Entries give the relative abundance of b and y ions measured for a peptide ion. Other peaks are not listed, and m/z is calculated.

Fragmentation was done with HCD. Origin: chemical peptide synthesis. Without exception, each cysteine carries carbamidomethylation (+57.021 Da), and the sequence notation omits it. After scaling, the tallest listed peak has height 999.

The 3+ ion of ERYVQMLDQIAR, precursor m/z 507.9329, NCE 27
175.119 | 55 "y1"; 244.153 | 18 "y4^2"; 246.156 | 126 "y2"; 274.645 | 7 "b4^2";
286.151 | 18 "b2"; 301.666 | 22 "y5^2"; 338.674 | 149 "b5^2"; 358.208 | 40 "y6^2";
359.240 | 156 "y3"; 404.195 | 63 "b6^2"; 423.729 | 13 "y7^2"; 449.214 | 39 "b3";
460.737 | 19 "b7^2"; 487.299 | 289 "y4"; 518.250 | 12 "b8^2"; 548.283 | 181 "b4";
602.326 | 999 "y5"; 676.341 | 552 "b5"; 715.410 | 354 "y6"; 807.382 | 493 "b6";
846.450 | 216 "y7"; 920.466 | 50 "b7"; 974.509 | 12 "y8"; 1035.493 | 37 "b8";
1163.551 | 26 "b9"

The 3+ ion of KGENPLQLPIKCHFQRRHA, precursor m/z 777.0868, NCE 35
186.124 | 112 "b2"; 227.114 | 63 "y2"; 315.166 | 199 "b3"; 383.215 | 67 "y3";
429.209 | 113 "b4"; 489.274 | 74 "b9^2"; 725.386 | 513 "y11^2"; 781.928 | 290 "y12^2";
845.957 | 267 "y13^2"; 902.499 | 65 "y14^2"; 951.026 | 999 "y15^2"; 1072.568 | 80 "y17^2";
1101.079 | 339 "y18^2"

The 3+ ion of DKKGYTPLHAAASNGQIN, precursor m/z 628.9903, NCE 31
133.061 | 443 "y1"; 244.129 | 69 "b2"; 246.145 | 242 "y2"; 347.182 | 18 "b6^2";
372.224 | 48 "b3"; 374.203 | 7 "y3"; 429.246 | 17 "b4"; 431.225 | 5 "y4";
452.250 | 5 "b8^2"; 491.739 | 8 "y10^2"; 520.780 | 47 "b9^2"; 556.298 | 68 "b10^2";
591.817 | 107 "b11^2"; 592.309 | 88 "b5"; 596.807 | 16 "y12^2"; 627.336 | 220 "b12^2";
670.852 | 181 "b13^2"; 693.357 | 68 "b6"; 703.337 | 8 "y7"; 727.873 | 249 "b14^2";
728.863 | 95 "y14^2"; 756.384 | 364 "b15^2"; 757.373 | 150 "y15^2"; 790.409 | 14 "b7";
820.413 | 999 "b16^2"; 821.421 | 500 "y16^2"; 876.955 | 74 "b17^2"; 903.493 | 24 "b8";
1040.552 | 18 "b9"; 1111.589 | 17 "b10"; 1182.627 | 14 "b11"; 1253.664 | 10 "b12"

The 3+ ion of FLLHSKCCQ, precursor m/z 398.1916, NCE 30
147.076 | 260 "y1"; 256.155 | 25 "b4^2"; 261.160 | 163 "b2"; 307.107 | 157 "y2";
410.165 | 999 "y6^2"; 466.707 | 245 "y7^2"; 467.138 | 140 "y3"; 523.250 | 147 "y8^2";
523.749 | 74 "b8^2"; 595.233 | 102 "y4"; 682.265 | 627 "y5"; 819.324 | 310 "y6";
932.408 | 30 "y7"

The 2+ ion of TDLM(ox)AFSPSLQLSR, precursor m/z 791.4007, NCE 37
175.119 | 223 "y1"; 217.082 | 346 "b2"; 262.151 | 104 "y2"; 330.166 | 323 "b3";
375.235 | 99 "y3"; 400.735 | 32 "y7^2"; 477.201 | 137 "b4"; 503.294 | 78 "y4";
548.238 | 68 "b5"; 616.378 | 41 "y5"; 703.410 | 86 "y6"; 800.462 | 999 "y7";
887.495 | 943 "y8"; 1034.563 | 821 "y9"; 1105.600 | 865 "y10"; 1252.635 | 59 "y11"

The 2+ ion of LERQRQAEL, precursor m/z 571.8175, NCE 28
132.102 | 18 "y1"; 243.134 | 66 "b2"; 342.201 | 27 "b5^2"; 399.235 | 39 "b3";
406.230 | 18 "b6^2"; 441.749 | 27 "b7^2"; 450.754 | 309 "y7^2"; 506.270 | 168 "b8^2";
515.275 | 999 "y8^2"; 744.400 | 35 "y6"

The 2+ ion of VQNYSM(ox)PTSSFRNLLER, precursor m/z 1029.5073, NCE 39
175.119 | 999 "y1"; 228.134 | 866 "b2"; 304.162 | 92 "y2"; 342.177 | 471 "b3";
417.246 | 80 "y3"; 505.241 | 84 "b4"; 517.791 | 144 "y8^2"; 530.330 | 149 "y4";
561.307 | 230 "y9^2"; 644.373 | 273 "y5"; 660.357 | 294 "y11^2"; 979.973 | 49 "y16^2";
1034.574 | 46 "y8"